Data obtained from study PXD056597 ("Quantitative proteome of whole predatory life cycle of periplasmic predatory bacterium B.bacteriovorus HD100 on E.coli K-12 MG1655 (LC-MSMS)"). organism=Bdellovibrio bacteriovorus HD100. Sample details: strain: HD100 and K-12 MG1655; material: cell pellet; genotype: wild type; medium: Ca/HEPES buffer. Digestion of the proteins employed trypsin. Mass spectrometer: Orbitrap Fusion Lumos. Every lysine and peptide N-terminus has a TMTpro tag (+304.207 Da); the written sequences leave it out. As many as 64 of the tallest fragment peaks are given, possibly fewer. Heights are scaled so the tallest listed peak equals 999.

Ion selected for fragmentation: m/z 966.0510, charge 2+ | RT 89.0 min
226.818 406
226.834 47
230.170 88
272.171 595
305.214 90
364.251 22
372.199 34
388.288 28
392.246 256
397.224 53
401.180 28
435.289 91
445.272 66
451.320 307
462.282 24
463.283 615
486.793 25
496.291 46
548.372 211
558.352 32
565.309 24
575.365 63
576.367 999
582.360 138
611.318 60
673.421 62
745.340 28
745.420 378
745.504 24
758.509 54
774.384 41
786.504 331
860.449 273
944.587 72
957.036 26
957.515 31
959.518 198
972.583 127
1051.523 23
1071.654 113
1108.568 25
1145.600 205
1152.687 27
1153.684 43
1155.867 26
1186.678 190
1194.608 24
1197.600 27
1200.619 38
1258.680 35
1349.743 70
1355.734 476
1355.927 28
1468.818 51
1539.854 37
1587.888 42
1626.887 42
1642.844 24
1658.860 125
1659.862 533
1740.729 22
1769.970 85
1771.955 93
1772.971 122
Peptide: SALPIWVDYMK
Probability correct: 99%
Also possible: -
Modifications: only the fixed ones
Molecular formula: C79[13C]14H145N15[15N]4O22S
Theoretical neutral mass: 1930.0883 Da
Cleavages seen: 10 of 10
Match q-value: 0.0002
Protein match: Penicillin-binding protein 1A (mrcA, Q6MRC8)
Stretches of unproven order: none
Peak assignments:
mz,ion
451.320,y1
582.360,y2
745.420,y3
860.449,y4
959.518,y5
1145.600,y6
1258.680,y7
1355.734,y8
1468.818,y9
1539.854,y10
392.246,b1
463.283,b2
576.367,b3
673.421,b4
786.504,b5
972.583,b6
1071.654,b7
1186.678,b8
1349.743,b9
445.272,b2-18
558.352,b3-18
364.251,a1
435.289,a2
548.372,a3
758.509,a5
944.587,a6
957.036,precursor-18^2
397.224,int(PIW)
401.180,int(WVD)
496.291,int(PIWV)
611.318,int(PIWVD)
774.384,int(PIWVDY)
305.214,intact tag